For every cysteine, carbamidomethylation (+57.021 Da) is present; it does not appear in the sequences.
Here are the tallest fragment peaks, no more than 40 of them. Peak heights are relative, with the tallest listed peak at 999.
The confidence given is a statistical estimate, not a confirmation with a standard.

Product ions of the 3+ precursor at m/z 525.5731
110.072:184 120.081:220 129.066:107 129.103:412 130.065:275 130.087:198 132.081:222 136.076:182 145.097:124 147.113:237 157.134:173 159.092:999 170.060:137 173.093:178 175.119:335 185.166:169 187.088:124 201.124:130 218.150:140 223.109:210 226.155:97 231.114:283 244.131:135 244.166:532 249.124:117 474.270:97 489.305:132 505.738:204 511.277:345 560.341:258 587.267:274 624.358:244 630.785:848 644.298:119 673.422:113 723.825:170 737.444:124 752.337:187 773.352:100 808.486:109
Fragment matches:
y1 +R 175.12
y8(2+) 505.74
y9(2+) +Y 587.27
y10(2+) +S 630.79
y11(2+) +W 723.83
y12(2+) +G 752.34
b2 +AG 129.07
imm. Y 136.08
imm. W 159.09
Proposed peptides: {"AGWSYNEESGRYR": "99%"}
Modifications: none | Precursor mass error: +4.1 ppm | Intensity explained: 36% | Bonds covered: 6 of 12 | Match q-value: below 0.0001 | From protein: Flavin-dependent thymidylate synthase (thyX, A0ABY6IF17) | Residues: 95-107 | Neutral mass: 1573.697 Da

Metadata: Material from Streptomyces peucetius subsp. caesius was analysed. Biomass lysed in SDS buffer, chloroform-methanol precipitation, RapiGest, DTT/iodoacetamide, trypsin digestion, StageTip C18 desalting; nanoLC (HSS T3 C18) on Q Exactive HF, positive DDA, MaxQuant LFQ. The proteins had been digested by trypsin. Acquisition details: instrument Q Exactive HF, fragmentation HCD.